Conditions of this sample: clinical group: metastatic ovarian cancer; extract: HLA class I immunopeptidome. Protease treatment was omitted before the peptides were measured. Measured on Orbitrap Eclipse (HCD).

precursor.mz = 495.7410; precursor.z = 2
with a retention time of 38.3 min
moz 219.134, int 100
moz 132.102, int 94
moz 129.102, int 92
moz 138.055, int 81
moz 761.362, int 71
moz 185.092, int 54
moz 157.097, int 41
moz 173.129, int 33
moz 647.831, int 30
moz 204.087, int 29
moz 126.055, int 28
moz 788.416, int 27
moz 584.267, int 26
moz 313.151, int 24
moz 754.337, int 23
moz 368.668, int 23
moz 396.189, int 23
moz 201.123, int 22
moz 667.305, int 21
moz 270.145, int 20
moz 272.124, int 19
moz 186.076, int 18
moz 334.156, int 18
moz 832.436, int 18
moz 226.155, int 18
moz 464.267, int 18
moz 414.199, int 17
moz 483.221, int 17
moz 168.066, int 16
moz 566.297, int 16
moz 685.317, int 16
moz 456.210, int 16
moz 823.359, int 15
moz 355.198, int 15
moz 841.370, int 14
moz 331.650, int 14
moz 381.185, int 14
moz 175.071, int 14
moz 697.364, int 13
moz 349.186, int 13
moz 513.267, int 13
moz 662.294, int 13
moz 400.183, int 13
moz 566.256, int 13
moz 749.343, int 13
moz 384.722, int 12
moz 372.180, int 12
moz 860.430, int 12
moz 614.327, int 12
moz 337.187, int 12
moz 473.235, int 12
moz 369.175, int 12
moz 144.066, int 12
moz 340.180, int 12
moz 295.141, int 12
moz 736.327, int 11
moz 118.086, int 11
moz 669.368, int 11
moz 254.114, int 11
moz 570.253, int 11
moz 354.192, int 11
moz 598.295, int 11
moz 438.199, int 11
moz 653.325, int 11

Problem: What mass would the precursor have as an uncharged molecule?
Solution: The expression (m/z − 1.00728) × 2 evaluates to 989.467 Da.

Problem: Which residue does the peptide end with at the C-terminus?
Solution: Leucine or isoleucine (L/I)

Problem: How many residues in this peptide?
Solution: 10 amino acid residues.

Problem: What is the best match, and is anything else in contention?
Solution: SPSPSQTSSL, 99%

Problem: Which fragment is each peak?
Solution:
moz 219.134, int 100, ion y(2)+
moz 132.102, int 94, ion y(1)+
moz 129.102, int 92, ion ?
moz 138.055, int 81, ion ?
moz 761.362, int 71, ion ?
moz 185.092, int 54, ion b(2)+
moz 157.097, int 41, ion a(2)+
moz 173.129, int 33, ion ?
moz 647.831, int 30, ion ?
moz 204.087, int 29, ion ?
moz 126.055, int 28, ion ?
moz 788.416, int 27, ion ?
moz 584.267, int 26, ion b(6)+
moz 313.151, int 24, ion internal PSQ
moz 754.337, int 23, ion b(8)-H2O+
moz 368.668, int 23, ion ?
moz 396.189, int 23, ion ?
moz 201.123, int 22, ion y(2)-H2O+
moz 667.305, int 21, ion b(7)-H2O+
moz 270.145, int 20, ion ?
moz 272.124, int 19, ion b(3)+
moz 186.076, int 18, ion ?
moz 334.156, int 18, ion ?
moz 832.436, int 18, ion ?
moz 226.155, int 18, ion ?
moz 464.267, int 18, ion ?
moz 414.199, int 17, ion internal PSQT
moz 483.221, int 17, ion ?
moz 168.066, int 16, ion ?
moz 566.297, int 16, ion ?
moz 685.317, int 16, ion b(7)+
moz 456.210, int 16, ion b(5)+
moz 823.359, int 15, ion ?
moz 355.198, int 15, ion ?
moz 841.370, int 14, ion b(9)-H2O+
moz 331.650, int 14, ion ?
moz 381.185, int 14, ion ?
moz 175.071, int 14, ion ?
moz 697.364, int 13, ion ?
moz 349.186, int 13, ion ?
moz 513.267, int 13, ion ?
moz 662.294, int 13, ion ?
moz 400.183, int 13, ion internal SPSQ
moz 566.256, int 13, ion b(6)-H2O+
moz 749.343, int 13, ion ?
moz 384.722, int 12, ion ?
moz 372.180, int 12, ion ?
moz 860.430, int 12, ion ?
moz 614.327, int 12, ion ?
moz 337.187, int 12, ion ?
moz 473.235, int 12, ion ?
moz 369.175, int 12, ion b(4)+
moz 144.066, int 12, ion ?
moz 340.180, int 12, ion ?
moz 295.141, int 12, ion internal PSQ-H2O
moz 736.327, int 11, ion ?
moz 118.086, int 11, ion ?
moz 669.368, int 11, ion ?
moz 254.114, int 11, ion b(3)-H2O+
moz 570.253, int 11, ion ?
moz 354.192, int 11, ion ?
moz 598.295, int 11, ion ?
moz 438.199, int 11, ion b(5)-H2O+
moz 653.325, int 11, ion ?

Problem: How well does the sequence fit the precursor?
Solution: The expected m/z is 495.7406, making the error +0.9 ppm.

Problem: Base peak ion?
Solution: For m/z 219.134, the assignment is y(2)+: the last 2 residues (SL), charge 1+.

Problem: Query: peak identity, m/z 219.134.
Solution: Assignment for m/z 219.134: y(2)+, i.e. the last 2 residues (SL), charge 1+.